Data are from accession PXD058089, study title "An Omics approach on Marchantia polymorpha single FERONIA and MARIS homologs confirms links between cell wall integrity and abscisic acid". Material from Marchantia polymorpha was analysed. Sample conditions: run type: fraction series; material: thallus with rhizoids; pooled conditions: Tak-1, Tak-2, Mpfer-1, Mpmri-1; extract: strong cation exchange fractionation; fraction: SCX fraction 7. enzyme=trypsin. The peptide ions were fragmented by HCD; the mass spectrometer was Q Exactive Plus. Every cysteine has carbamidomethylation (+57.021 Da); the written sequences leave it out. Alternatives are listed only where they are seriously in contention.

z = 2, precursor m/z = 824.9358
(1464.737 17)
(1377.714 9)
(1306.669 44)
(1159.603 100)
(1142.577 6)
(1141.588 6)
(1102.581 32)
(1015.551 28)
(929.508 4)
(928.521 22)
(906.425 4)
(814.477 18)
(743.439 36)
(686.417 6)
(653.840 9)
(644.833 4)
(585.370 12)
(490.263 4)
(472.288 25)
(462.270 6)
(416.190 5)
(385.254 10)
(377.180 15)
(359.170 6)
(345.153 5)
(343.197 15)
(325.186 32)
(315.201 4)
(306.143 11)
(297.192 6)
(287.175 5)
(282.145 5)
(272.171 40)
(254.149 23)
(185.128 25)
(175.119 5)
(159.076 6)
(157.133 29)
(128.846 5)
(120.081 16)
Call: AISAFGSSNAGTISLPR
Certainty: 65%
Competing matches: ALSAFGSSNAGTISLPR (35%)
Leucine and isoleucine cannot be told apart here.
Precursor neutral mass: 1647.857 Da
Ion assignments (top candidate):
(1464.737 17) = y15
(1377.714 9) = n/a
(1306.669 44) = y13
(1159.603 100) = y12
(1142.577 6) = y12-NH3
(1141.588 6) = y12-H2O
(1102.581 32) = y11
(1015.551 28) = y10
(929.508 4) = n/a
(928.521 22) = y9
(906.425 4) = b10
(814.477 18) = y8
(743.439 36) = y7
(686.417 6) = y6
(653.840 9) = y13²⁺
(644.833 4) = y13-H2O²⁺
(585.370 12) = y5
(490.263 4) = b5
(472.288 25) = y4
(462.270 6) = a5
(416.190 5) = n/a
(385.254 10) = y3
(377.180 15) = n/a
(359.170 6) = n/a
(345.153 5) = n/a
(343.197 15) = b4
(325.186 32) = b4-H2O
(315.201 4) = a4
(306.143 11) = internal SAF
(297.192 6) = n/a
(287.175 5) = n/a
(282.145 5) = n/a
(272.171 40) = y2
(254.149 23) = b3-H2O
(185.128 25) = b2
(175.119 5) = y1
(159.076 6) = internal SA
(157.133 29) = a2
(128.846 5) = n/a
(120.081 16) = F immonium